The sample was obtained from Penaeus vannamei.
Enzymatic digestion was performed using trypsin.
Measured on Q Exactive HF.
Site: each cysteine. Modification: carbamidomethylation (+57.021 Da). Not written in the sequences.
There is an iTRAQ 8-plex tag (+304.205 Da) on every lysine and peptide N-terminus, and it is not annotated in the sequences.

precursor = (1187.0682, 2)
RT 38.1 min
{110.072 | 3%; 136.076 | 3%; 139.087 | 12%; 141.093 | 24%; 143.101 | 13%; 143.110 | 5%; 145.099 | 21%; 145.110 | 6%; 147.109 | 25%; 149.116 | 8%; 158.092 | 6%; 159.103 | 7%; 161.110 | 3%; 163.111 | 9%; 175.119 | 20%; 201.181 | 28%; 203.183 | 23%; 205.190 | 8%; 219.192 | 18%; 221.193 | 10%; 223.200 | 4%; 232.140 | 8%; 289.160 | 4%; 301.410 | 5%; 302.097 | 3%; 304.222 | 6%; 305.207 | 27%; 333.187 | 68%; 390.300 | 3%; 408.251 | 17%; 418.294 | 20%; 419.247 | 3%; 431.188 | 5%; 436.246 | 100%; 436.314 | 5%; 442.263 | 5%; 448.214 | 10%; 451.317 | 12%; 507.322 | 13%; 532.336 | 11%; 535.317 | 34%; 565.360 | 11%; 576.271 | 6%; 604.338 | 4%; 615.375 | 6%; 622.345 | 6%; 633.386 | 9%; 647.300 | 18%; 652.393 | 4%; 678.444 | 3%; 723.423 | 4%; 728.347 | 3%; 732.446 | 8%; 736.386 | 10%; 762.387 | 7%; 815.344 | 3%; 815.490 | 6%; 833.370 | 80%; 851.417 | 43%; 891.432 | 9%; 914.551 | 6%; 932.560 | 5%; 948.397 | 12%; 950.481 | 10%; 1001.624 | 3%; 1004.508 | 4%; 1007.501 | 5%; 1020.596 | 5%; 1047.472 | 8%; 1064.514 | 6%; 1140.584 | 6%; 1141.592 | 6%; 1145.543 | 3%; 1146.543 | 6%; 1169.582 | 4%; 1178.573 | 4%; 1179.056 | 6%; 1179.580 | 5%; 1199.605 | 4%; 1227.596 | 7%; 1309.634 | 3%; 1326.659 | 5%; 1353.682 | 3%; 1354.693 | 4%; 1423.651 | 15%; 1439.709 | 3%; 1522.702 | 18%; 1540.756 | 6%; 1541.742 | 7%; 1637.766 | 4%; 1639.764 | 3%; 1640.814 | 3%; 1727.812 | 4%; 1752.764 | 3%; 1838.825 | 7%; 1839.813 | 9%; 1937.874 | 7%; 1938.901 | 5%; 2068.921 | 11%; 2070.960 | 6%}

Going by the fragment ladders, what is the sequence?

A precursor at m/z 1187.0682 with charge 2+ means a neutral mass of 2372.122 Da.

y series, reading in from the C-terminus, initial value water plus a proton (19.018):
y1 175.119: +156.101 = R
y2 232.140: +57.021 = G
y3 333.187: +101.047 = T
y4 448.214: +115.027 = D
y5 576.271: +128.057 = Q
y6 647.300: +71.029 = A
y? 833.370: +186.070 = a gap consistent with W, or A + D, or E + G
y? 948.397: +115.027 = D
y? 1047.472: +99.075 = V
y? 1146.543: +99.071 = V
y? 1423.651: +277.108 = a gap consistent with N + Y
y? 1522.702: +99.051 = V
y? 1937.874: +415.172 = a gap, not read here
The whole peptide (MH+) lies 435.26 above the last y ion, matching M with the terminal +304.21

b ions: N-terminus first, starting mass one proton (1.007):
b1 436.246: +435.239 = M with the terminal +304.21
b2 535.317: +99.071 = V
b3 622.345: +87.028 = S
b4 736.386: +114.041 = N
b5 851.417: +115.031 = D
b6 950.481: +99.064 = V
b7 1007.501: +57.020 = G
b8 1064.514: +57.013 = G
b9 1227.596: +163.082 = Y
b10 1326.659: +99.063 = V
b12 1540.756: +214.097 = a gap consistent with D + V

Combined: MVSNDVGGYVVD<gap 186.070>AQDTGR. These steps give only the mass of each gap.

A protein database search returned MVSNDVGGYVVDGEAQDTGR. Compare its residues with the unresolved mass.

GE weighs 186.064, for the gap of 186.070.
Peptide mass: 2372.122 Da (calculated).

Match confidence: 99%
What each peak is: b1 at 436.25, y8 at 833.37, y3 at 333.19, b5 at 851.42, b2 at 535.32, y1 at 175.12, y15 at 1522.70, y6 at 647.30, a1 at 408.25, y14 at 1423.65, a2 at 507.32, y9 at 948.40, b4 at 736.39, y4 at 448.21, b6 at 950.48, y18 iso1 at 1839.81, y10 at 1047.47, y2 at 232.14, b9 at 1227.60, y19 at 1937.87, y18 at 1838.83, b12 at 1540.76, y11 at 1146.54, b8 at 1064.51, y1-17 at 158.09, b3 at 622.35, y5 at 576.27, b7 at 1007.50, b10 at 1326.66, y4-17 at 431.19, a9 at 1199.61, b3-18 at 604.34, parent-17^2+ at 1178.57, y16 at 1637.77, b10-17 at 1309.63, immonium Y at 136.08, internal DGE at 302.10